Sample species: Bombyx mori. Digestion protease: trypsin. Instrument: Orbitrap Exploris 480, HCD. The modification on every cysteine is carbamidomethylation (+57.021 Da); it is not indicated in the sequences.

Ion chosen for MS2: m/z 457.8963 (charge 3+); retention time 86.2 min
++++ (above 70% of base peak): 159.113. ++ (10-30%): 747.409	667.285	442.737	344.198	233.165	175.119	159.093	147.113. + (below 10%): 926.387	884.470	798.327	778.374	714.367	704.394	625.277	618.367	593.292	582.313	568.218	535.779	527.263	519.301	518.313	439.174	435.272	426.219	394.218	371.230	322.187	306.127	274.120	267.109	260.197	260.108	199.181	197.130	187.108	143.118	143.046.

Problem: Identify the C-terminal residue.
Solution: K, that is, lysine.

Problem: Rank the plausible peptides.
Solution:
1. SVDWHEVMQLK | confident

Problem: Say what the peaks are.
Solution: 147.113: y1, 159.093: imm. W, 159.113: a2, 187.108: b2, 260.108: int MQ, 260.197: y2, 267.109: int HE, 371.230: y3-NH3, 439.174: int DWH, 442.737: y7^2+, 519.301: y4, 527.263: y8-NH3^2+, 535.779: y8^2+, 568.218: int DWHE, 593.292: y9^2+, 618.367: y5, 625.277: b5, 747.409: y6, 884.470: y7

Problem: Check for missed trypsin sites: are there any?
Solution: Zero.

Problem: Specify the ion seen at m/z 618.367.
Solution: The peak at m/z 618.367 comes from y5, that is, the last 5 residues (VMQLK), charge 1+.

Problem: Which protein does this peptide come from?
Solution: Uncharacterized protein (A0A8R1WNL8), residues 508 to 518.